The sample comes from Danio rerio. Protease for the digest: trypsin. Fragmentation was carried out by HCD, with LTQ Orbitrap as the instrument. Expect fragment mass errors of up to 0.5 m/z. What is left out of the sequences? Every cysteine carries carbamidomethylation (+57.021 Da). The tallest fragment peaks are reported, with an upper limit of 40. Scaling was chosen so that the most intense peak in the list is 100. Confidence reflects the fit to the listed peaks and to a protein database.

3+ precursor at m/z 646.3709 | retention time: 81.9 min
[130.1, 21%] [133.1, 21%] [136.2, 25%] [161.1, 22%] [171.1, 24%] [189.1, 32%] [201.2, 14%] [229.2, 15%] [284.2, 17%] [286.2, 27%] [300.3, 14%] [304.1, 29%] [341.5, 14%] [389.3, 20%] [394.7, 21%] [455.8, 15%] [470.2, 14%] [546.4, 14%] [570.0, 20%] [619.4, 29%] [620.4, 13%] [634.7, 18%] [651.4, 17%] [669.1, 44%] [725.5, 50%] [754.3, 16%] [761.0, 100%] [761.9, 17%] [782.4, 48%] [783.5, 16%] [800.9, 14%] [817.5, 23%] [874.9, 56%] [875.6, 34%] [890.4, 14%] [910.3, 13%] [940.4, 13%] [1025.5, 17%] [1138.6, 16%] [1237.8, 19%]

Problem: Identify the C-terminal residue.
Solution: It is lysine (K).

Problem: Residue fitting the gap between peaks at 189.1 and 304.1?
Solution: Peak-to-peak difference 115.0; matches aspartate (D), residue mass 115.0.

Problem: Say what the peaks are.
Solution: 782.4: y8, 910.3: y9 +K, 455.8: y9++, 1025.5: y10 +D, 1138.6: y11 +L, 570.0: y11++, 1237.8: y12 +V, 619.4: y12++, 669.1: y13++ +V, 725.5: y14++ +I, 761.0: y15++ +A, 817.5: y16++ +I, 874.9: y17++ +D, 189.1: b2 +ST, 304.1: b3 +D, 130.1: y1-NH3, 229.2: y2-NH3, 171.1: b2-H2O, 286.2: b3-H2O, 470.2: b5-H2O, 161.1: a2, 783.5: y8 isotope

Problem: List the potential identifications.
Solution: STDIAIVVLDKPSPPASVK (99%)